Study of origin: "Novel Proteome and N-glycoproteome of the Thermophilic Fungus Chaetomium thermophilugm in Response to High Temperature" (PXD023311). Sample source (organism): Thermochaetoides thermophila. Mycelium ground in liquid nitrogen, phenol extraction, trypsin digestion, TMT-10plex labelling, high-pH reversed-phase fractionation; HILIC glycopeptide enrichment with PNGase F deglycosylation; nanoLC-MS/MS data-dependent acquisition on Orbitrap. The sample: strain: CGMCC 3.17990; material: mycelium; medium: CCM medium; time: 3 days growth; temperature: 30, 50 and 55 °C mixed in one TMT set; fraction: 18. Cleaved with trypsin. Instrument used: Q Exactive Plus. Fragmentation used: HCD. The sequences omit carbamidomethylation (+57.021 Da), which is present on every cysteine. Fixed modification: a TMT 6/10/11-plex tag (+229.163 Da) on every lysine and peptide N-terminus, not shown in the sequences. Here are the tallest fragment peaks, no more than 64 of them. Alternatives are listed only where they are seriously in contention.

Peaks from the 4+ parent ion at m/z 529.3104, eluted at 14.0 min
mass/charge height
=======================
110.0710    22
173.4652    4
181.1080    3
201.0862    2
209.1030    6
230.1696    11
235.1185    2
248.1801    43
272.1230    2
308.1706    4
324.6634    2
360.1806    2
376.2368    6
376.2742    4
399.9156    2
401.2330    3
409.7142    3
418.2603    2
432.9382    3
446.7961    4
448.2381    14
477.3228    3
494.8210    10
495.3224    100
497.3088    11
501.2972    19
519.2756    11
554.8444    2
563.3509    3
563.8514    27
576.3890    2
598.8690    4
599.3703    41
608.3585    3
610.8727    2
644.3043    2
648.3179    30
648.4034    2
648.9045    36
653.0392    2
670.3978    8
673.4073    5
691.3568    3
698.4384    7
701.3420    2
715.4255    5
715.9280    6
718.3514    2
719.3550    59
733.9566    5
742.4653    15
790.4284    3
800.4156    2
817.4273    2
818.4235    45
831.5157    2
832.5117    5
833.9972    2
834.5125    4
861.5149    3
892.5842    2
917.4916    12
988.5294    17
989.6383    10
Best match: none found